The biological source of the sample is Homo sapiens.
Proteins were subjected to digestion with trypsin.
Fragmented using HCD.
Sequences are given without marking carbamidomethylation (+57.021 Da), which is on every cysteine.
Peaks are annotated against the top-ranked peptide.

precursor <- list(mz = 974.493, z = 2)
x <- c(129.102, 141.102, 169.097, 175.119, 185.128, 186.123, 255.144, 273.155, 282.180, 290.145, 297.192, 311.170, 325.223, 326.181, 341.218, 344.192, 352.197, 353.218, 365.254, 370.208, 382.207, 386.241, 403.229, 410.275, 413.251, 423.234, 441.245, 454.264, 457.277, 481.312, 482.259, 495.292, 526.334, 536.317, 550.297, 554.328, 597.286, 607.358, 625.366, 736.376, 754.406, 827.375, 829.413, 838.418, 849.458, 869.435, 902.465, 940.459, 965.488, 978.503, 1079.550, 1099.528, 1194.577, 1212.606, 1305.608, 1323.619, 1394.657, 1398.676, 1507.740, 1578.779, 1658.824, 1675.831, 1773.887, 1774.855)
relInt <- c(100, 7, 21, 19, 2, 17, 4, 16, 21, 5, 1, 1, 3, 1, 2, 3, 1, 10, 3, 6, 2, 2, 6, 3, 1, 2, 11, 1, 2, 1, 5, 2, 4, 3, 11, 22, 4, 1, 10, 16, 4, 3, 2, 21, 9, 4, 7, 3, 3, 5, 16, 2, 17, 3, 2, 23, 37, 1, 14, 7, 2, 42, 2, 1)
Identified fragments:
* 1675.831 = y14
* 1394.657 = y11
* 1323.619 = y10
* 554.328 = b6
* 169.097 = int PA
* 838.418 = y14 2+
* 282.180 = int PAL
* 175.119 = y1
* 186.123 = int GK
* 1194.577 = y9
* 736.376 = y5
* 1079.550 = y8
* 273.155 = b3
* 1507.740 = y12
* 441.245 = b5
* 550.297 = y4
* 353.218 = int PALA
* 625.366 = b7
* 849.458 = y6
* 902.465 = y15 2+
* 1578.779 = y13
* 141.102 = int PA-CO
* 403.229 = y3
* 370.208 = b4
* 290.145 = y2
* 978.503 = y7
* 482.259 = int PALAE
* 597.286 = int PALAED
* 255.144 = b3-H2O
* 754.406 = b8
* 869.435 = b9
* 526.334 = a6
* 410.275 = int KPAL
* 536.317 = b6-H2O
* 1212.606 = b12
* 965.488 = precursor-H2O 2+
* 1099.528 = b11
* 423.234 = b5-H2O
* 829.413 = y14-H2O 2+
* 1305.608 = y10-H2O
* 185.128 = int AL
* 413.251 = a5
* 607.358 = b7-H2O
* 352.197 = b4-H2O
* 1398.676 = b13
* 297.192 = int KPA
Plausible peptides:
1. SGKPALAEDTEIWFLDR - 99%
Mods: none
Formula: C88H134N22O28
From protein: Tubulin polyglutamylase complex subunit 2 (TPGS2, Q68CL5)
Protein positions: 162-178
Measured neutral mass: 1946.971 Da
Stretches of unproven order: S1-G2